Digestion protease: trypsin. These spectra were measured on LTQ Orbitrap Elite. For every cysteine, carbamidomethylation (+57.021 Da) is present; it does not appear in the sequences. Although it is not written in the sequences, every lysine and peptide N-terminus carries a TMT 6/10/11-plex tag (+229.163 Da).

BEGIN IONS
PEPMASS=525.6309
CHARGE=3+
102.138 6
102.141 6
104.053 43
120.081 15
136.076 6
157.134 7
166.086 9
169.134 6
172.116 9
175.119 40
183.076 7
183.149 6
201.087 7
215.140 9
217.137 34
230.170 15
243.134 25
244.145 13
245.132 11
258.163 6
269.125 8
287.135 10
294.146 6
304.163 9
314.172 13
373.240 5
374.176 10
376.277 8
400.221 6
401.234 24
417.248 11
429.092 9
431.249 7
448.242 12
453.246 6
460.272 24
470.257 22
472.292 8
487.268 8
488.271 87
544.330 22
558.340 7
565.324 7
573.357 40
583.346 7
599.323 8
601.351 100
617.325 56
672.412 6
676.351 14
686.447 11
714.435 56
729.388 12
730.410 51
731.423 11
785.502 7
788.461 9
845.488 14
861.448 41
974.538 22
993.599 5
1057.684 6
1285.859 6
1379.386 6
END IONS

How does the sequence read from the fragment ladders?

The precursor is at m/z 525.6309, its charge is 3+, and its neutral mass is 1573.871 Da.

With water plus a proton (19.018) as the starting point, the y ladder from the C-terminus reads:
y1 175.119: +156.101 = R
y2 304.163: +129.044 = E
y3 417.248: +113.085 = L/I
y5 617.325: +200.077 = a gap that fits A + E (order open)
y6 730.410: +113.085 = L/I
y7 861.448: +131.038 = M
y8 974.538: +113.090 = L/I
Remaining mass between the last y ion and MH+: 600.34 = a gap (residues unknown)

With a proton (1.007) as the starting point, the b ladder from the N-terminus reads:
b2 401.234: +400.227 = a gap that fits G + N, after taking off the terminal +229.16 (order open)
b3 488.271: +87.037 = S
b4 601.351: +113.080 = L/I
b5 714.435: +113.084 = L/I
b6 845.488: +131.053 = M

Together the steps give [400.227]SLLML[200.077]LER, with each open stretch written as its mass. I and L are not distinguished.

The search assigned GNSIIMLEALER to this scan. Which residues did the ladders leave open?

The gap of 400.227 is [TMT6plex]-GN, calculated 400.227.
The gap of 200.077 is EA, calculated 200.080.
Its calculated mass is 1573.870 Da, and the precursor gives 1573.871.

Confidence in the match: high
Annotated peaks: [(104.053, "imm. M"), (175.119, "y1"), (183.076, "internal-EA-H2O"), (201.087, "internal-EA"), (215.140, "internal-LE-CO"), (217.137, "internal-IM-CO"), (230.170, "intact tag"), (243.134, "internal-LE"), (245.132, "internal-IM"), (287.135, "y2-NH3"), (304.163, "y2"), (314.172, "internal-LEA"), (373.240, "a2"), (374.176, "internal-MLE"), (400.221, "y3-NH3"), (401.234, "b2"), (417.248, "y3"), (460.272, "a3"), (470.257, "b3-H2O"), (488.271, "b3"), (573.357, "a4"), (583.346, "b4-H2O"), (599.323, "y5-H2O"), (601.351, "b4"), (617.325, "y5"), (714.435, "b5"), (730.410, "y6"), (845.488, "b6"), (861.448, "y7"), (974.538, "y8")]